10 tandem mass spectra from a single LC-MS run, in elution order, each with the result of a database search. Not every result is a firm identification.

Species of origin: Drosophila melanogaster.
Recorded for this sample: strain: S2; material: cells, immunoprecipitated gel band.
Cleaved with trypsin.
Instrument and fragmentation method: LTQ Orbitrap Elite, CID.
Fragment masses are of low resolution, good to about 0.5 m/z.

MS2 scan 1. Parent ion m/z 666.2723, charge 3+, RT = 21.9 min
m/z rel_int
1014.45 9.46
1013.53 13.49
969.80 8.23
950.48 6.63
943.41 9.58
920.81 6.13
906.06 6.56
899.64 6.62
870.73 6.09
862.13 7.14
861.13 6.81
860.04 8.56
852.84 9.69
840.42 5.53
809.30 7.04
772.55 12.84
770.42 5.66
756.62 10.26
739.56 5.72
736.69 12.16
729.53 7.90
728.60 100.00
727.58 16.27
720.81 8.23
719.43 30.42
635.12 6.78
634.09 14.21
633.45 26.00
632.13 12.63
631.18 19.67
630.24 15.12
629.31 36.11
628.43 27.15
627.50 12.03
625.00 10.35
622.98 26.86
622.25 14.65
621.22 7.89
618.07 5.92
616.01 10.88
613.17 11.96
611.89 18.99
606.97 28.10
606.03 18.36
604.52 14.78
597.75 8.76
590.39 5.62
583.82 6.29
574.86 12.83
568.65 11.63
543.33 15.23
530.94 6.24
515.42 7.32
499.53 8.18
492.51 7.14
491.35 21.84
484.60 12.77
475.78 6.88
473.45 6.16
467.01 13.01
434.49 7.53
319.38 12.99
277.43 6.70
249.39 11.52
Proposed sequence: unassigned

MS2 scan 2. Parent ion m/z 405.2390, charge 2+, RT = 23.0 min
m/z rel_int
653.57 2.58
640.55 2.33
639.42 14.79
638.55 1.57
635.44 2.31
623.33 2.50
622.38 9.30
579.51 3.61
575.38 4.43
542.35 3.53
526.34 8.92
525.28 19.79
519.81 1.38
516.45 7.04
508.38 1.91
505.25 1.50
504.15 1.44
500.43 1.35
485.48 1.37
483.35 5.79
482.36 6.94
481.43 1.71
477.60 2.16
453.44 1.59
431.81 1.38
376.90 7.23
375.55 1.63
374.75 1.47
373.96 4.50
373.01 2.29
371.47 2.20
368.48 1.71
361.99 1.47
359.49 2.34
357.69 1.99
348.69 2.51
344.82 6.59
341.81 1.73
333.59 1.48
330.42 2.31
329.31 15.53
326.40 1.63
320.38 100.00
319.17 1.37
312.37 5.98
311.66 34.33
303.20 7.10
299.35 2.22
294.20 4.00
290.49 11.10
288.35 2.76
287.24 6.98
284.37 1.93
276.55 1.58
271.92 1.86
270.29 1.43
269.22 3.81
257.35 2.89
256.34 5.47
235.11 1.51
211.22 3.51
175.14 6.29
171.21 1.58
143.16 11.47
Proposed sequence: not identified

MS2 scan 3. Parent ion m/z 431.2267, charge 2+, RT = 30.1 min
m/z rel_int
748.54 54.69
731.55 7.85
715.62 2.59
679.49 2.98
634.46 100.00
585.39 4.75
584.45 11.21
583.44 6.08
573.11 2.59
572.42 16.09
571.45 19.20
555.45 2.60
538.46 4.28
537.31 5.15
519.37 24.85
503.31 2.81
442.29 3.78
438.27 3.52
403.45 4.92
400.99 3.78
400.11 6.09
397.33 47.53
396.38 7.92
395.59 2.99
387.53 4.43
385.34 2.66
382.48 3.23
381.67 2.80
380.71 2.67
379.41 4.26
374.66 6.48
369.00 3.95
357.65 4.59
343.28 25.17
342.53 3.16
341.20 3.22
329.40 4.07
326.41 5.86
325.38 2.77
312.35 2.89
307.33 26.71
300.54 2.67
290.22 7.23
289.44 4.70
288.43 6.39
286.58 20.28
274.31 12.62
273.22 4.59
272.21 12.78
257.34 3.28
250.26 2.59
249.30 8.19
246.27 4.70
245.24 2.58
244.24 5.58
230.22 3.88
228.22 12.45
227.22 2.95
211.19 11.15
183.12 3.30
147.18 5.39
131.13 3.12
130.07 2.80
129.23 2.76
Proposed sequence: INDVIC(+57.02)K, strong
Mass error: -4.3 ppm; Bonds covered: 6 of 6; Species: Drosophila melanogaster
Peak labels:
  634.46 y5
  748.54 y6
  307.33 y2
  343.28 b3
  519.37 y4
  228.22 b2
  211.19 b2-NH3
  290.22 y2-NH3
  147.18 y1
  537.31 b5-H2O
  442.29 b4
  129.23 y1-H2O
  555.45 b5

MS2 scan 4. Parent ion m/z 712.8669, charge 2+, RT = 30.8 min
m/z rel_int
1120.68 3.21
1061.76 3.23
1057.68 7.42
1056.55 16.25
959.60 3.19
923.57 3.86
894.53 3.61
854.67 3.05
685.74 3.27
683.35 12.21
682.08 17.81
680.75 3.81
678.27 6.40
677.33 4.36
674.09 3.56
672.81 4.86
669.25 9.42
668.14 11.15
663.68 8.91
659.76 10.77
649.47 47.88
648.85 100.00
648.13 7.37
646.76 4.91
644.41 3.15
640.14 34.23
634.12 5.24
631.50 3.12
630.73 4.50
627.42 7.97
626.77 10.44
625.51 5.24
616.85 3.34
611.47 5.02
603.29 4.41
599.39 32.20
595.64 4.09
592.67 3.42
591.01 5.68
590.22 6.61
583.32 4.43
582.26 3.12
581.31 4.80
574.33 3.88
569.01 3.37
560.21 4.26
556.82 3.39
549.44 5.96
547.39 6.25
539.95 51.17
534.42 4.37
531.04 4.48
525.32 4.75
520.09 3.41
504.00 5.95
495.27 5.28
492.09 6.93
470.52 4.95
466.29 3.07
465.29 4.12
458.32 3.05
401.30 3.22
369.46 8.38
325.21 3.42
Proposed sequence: no peptide assigned

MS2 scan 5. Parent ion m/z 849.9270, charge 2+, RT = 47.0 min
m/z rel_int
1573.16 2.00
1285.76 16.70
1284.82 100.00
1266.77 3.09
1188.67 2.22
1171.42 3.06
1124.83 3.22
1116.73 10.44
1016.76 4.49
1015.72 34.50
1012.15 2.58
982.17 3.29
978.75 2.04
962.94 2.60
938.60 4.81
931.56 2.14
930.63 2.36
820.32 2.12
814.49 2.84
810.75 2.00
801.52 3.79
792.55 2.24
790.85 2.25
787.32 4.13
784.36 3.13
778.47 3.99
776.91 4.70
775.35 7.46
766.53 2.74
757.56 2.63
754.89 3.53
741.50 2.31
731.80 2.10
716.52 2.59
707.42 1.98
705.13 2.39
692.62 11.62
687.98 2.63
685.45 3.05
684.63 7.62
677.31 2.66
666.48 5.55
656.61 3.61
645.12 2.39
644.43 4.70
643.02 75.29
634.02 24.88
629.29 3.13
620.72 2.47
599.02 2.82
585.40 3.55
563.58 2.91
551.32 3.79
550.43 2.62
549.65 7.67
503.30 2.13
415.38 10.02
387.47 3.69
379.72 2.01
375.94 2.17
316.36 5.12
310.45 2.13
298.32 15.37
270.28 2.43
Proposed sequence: DPDRELSVPVEDTVK, very weak
Peak labels:
  787.32 y7
  585.40 a5
  792.55 y14^2

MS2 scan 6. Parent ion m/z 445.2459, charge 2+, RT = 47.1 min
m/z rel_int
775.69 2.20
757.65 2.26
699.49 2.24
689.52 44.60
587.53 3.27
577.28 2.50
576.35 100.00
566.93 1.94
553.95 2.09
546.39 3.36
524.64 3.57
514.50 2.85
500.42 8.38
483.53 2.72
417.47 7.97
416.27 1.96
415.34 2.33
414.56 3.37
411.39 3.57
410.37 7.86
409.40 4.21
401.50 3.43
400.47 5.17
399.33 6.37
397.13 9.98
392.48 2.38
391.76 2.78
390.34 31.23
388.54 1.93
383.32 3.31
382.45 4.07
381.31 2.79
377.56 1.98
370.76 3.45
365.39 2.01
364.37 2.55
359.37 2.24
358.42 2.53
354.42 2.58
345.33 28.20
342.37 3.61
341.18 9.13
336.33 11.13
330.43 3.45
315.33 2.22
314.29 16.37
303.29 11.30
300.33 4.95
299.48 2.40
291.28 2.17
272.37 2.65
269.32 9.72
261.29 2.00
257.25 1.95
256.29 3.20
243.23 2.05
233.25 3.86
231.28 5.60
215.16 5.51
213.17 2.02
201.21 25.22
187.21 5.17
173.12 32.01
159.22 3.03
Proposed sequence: SILC(+57.02)IQR, weak
Peak labels:
  576.35 y4
  689.52 y5
  173.12 a2
  345.33 y5^2
  201.21 b2
  314.29 b3
  303.29 y2
  399.33 y3-NH3
  587.53 b5
  577.28 y4 13C

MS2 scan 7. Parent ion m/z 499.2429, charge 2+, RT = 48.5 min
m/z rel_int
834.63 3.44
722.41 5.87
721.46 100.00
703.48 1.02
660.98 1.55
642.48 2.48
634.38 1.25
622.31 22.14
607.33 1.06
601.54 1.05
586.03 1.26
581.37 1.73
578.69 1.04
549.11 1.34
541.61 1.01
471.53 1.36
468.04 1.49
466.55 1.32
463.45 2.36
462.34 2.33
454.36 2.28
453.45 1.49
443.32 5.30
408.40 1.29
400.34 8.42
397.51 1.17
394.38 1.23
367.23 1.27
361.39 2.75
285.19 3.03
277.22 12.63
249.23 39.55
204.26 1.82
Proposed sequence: YIVC(+57.02)WEK, strong
Mass error: -2.6 ppm; Bonds covered: 5 of 6; Species: Drosophila melanogaster
Peak labels:
  721.46 y5
  249.23 a2
  622.31 y4
  277.22 b2
  722.41 b5
  834.63 y6
  361.39 y5^2
  462.34 y3

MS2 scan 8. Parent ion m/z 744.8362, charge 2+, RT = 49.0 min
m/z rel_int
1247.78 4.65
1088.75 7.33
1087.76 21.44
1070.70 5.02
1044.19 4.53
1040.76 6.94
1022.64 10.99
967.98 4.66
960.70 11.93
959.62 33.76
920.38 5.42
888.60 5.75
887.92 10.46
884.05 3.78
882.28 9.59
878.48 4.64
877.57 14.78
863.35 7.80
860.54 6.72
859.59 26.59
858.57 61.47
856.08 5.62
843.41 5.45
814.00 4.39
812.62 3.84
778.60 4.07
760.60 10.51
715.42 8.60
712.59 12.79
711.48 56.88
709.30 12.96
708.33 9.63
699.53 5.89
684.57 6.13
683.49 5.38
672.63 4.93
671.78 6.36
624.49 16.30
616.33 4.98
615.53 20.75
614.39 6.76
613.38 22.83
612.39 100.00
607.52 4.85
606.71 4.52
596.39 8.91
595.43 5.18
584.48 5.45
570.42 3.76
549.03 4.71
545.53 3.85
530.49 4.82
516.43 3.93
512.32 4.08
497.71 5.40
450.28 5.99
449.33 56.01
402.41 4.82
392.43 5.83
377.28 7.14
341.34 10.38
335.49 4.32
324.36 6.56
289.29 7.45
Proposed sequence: unassigned

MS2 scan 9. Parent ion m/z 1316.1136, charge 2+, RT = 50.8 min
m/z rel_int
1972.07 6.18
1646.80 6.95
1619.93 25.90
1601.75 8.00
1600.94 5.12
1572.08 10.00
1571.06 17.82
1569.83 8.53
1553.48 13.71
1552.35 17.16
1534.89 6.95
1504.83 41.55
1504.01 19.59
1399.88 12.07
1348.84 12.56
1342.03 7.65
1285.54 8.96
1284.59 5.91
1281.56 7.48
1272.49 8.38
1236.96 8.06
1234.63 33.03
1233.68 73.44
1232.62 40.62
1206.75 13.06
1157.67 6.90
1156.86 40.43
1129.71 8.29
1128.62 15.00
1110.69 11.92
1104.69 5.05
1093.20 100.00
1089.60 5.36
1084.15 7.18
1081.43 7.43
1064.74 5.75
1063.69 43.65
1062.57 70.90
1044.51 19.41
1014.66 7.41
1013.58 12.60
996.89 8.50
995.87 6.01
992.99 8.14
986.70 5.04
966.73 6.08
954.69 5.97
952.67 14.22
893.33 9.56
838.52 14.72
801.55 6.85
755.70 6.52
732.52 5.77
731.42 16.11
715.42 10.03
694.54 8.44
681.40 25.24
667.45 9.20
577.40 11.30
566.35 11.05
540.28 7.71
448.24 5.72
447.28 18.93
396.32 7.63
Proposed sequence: unassigned

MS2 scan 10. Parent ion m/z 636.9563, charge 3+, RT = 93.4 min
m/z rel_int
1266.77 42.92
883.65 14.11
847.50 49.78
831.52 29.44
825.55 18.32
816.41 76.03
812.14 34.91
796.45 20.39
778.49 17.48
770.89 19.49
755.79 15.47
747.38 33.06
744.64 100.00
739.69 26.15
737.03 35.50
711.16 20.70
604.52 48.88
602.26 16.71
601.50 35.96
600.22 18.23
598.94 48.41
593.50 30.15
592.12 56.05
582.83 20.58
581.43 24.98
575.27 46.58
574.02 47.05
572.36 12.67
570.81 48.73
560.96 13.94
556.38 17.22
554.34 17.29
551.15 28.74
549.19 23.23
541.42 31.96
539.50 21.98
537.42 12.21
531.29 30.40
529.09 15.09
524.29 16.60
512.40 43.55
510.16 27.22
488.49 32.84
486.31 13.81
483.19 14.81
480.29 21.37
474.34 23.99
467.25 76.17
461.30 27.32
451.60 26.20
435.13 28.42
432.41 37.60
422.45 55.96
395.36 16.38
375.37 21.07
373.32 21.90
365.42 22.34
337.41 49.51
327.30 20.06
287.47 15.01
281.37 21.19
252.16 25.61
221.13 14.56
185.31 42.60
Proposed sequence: none found